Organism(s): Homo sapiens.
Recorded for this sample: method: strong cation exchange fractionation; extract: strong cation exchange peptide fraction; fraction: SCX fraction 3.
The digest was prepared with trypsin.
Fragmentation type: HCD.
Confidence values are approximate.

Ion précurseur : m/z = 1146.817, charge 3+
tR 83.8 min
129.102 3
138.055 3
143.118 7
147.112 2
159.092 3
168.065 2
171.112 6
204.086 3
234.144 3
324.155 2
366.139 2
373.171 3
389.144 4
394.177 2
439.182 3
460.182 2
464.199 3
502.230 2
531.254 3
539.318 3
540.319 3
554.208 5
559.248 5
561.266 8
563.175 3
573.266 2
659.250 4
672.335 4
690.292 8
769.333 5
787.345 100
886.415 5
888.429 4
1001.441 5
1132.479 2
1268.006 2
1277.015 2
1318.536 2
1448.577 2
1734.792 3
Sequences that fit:
- AVSDWIDEQEKGSSEQAESDNMDVPPEDDSK with an M+1 precursor, probability 0.40
- AVSDWIDEQEKGSSEQ(+0.98)AESDNMDVPPEDDSK, probability 0.25
- AVSDWIDEQ(+0.98)EKGSSEQAESDNMDVPPEDDSK, probability 0.20
Taxon: Homo sapiens
Measured neutral mass: 3437.429 Da (M+1 peak)
Annotation (best match): 147.112 [y1], 234.144 [y2], 464.199 [y4], 690.292 [y6], 787.345 [y7], 394.177 [y7²⁺], 886.415 [y8], 1001.441 [y9], 1132.479 [y10], 1448.577 [y13], 171.112 [b2], 373.171 [b4], 559.248 [b5], 672.335 [b6], 129.102 [y1-H2O], 769.333 [y7-H2O], 1268.006 [b23-NH3²⁺], 143.118 [a2], 531.254 [a5], 324.155 [internal PPE], 389.144 [internal SDW], 439.182 [internal PPED], 460.182 [internal NMDV], 502.230 [internal SDWI], 554.208 [internal PPEDD], 159.092 [W immonium]